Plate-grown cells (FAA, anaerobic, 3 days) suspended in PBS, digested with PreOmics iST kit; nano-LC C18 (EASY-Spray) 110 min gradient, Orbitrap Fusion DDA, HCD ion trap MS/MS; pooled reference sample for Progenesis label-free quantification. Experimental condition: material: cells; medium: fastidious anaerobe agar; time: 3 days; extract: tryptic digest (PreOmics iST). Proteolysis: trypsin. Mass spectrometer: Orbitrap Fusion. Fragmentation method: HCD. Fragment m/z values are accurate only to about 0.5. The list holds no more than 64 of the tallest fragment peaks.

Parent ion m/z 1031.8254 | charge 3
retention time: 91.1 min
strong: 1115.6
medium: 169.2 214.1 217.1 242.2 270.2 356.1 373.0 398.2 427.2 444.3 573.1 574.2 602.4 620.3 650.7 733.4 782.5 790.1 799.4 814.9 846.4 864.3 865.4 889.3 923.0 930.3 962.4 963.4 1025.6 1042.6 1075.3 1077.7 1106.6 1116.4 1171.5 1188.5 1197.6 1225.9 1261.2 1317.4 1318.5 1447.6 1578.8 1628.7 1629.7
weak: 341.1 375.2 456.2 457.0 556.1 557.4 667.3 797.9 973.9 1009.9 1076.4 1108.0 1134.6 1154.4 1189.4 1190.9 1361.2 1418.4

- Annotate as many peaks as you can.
  y_3	341.1
y_7	799.4
y_8	962.4
y_9	1075.3
y_10	1188.5
y_11	1317.4
y_14	1628.7
y_14++	814.9
y_20++	1115.6
y_21++	1197.6
y_22++	1225.9
y_23++	1261.2
y_25++	1361.2
b_2	242.2
b_3	373.0
b_4	444.3
b_5	573.1
b_8	864.3
b_14++	733.4
b_17++	889.3
y_10-NH3	1171.5
y_20-H2O++	1106.6
b_3-NH3	356.1
b_4-NH3	427.2
b_5-NH3	556.1
b_8-H2O	846.4
b_14-H2O	1447.6
a_2	214.1
b_8 M+1	865.4
y_8 M+1	963.4
y_10 M+1	1189.4
y_14 M+1	1629.7

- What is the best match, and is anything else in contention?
  QLMAEAGYPDGQGFPTIELLYNTNEGHK
Confidence: 99%

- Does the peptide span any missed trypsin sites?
  Missed cleavages: none.

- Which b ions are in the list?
  b2, b3, b4, b5, b8, b14 and b17.